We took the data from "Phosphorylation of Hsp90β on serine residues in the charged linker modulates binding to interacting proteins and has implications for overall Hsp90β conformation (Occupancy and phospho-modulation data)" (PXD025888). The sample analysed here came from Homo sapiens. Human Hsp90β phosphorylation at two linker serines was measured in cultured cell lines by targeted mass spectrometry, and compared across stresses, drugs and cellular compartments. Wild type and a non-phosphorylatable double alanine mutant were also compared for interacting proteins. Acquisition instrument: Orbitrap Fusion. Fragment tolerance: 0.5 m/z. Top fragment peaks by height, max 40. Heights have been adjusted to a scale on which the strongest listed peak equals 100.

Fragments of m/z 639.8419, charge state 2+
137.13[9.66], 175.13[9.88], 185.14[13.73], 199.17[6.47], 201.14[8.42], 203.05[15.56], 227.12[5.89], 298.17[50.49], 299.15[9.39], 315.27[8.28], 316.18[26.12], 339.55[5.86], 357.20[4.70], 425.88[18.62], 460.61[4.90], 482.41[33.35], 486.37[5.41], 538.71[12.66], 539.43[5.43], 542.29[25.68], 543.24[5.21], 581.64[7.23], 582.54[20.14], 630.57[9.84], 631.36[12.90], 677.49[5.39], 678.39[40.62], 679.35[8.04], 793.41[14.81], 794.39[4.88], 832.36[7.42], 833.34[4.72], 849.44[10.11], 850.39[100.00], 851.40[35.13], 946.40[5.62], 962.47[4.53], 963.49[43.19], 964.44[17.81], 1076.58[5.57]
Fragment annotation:
y8 850.39
b3-H2O 298.17
y9 963.49
y6 678.39
y8 iso1 851.40
y9++ 482.41
b3 316.18
y5 542.29
y11++ 582.54
y8++ 425.88
y9 iso1 964.44
b2 203.05
y7 793.41
y1 185.14
y10++ or b11-H2O++ 538.71
a2 175.13
y6 iso1 679.35
y8-H2O 832.36
y6++ 339.55
y9-NH3 946.40
b5 486.37
y5 iso1 543.24
b8 794.39
y3 357.20
Best match: DSLLGDK[+8.0142]GQTAR[+10.0083]
How sure: 99%
Also possible: nothing close
Modified residues: a heavy SILAC label on K7 and a heavy SILAC label on R12
Chemical formula: C39[13C]12H89N11[15N]6O20
Cleavages seen: 10 of 11
Neutral mass: 1277.669 Da
Order not fixed by the main ion series: T10-A11